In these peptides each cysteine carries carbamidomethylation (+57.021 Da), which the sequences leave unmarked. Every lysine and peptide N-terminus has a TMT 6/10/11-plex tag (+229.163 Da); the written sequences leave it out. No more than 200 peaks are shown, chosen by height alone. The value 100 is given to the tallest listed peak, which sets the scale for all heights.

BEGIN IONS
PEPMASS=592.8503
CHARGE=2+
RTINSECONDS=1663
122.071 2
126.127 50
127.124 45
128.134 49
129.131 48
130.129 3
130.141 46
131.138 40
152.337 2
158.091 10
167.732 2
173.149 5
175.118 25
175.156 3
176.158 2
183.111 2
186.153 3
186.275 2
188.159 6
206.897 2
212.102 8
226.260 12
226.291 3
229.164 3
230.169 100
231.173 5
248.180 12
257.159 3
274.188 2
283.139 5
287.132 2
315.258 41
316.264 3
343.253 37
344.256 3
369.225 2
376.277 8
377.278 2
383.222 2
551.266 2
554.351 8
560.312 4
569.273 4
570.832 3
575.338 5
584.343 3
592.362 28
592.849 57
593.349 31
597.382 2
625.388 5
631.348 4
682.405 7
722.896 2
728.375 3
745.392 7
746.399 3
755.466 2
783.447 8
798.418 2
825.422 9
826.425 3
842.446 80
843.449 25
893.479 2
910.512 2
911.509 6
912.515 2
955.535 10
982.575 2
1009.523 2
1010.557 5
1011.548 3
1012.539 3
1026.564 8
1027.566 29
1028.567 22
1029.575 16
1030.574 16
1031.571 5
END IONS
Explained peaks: 175.118 (y1), 274.188 (y2), 560.312 (y5), 631.348 (y6), 745.392 (y7), 842.446 (y8), 343.253 (b1), 554.351 (b3), 625.388 (b4), 682.405 (b5), 783.447 (b6), 911.509 (b7), 158.091 (y1-NH3), 257.159 (y2-NH3), 825.422 (y8-NH3), 315.258 (a1), 592.849 (precursor^2), 212.102 (internal PN), 283.139 (internal PNA), 287.132 (internal GTQ), 230.169 (whole tag), 126.127 (tag reporter), 127.124 (tag reporter), 128.134 (tag reporter), 129.131 (tag reporter), 130.129 (tag reporter), 130.141 (tag reporter), 131.138 (tag reporter), 231.173 (whole tag iso1), 316.264 (a1 iso1), 344.256 (b1 iso1), 593.349 (precursor^2 iso1), 746.399 (y7 iso1), 826.425 (y8-NH3 iso1), 843.449 (y8 iso1), 912.515 (b7 iso1)
Best match: LPNAGTQVR
ID confidence: 99%
Modifications: only the fixed ones; Precursor error: -1.3 ppm; Bond coverage: 8 of 8; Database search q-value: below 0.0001; Protein match: Integrin alpha-6 (ITGA6, P23229); Stretches of unproven order: none

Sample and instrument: The sample comes from Homo sapiens. The sample: strain: SaOS-2; material: osteosarcoma cells; tmt mix: MST4 overexpression and empty vector control, three replicates each. Digested with trypsin. Precursors were fragmented using HCD; instrument: Orbitrap Fusion.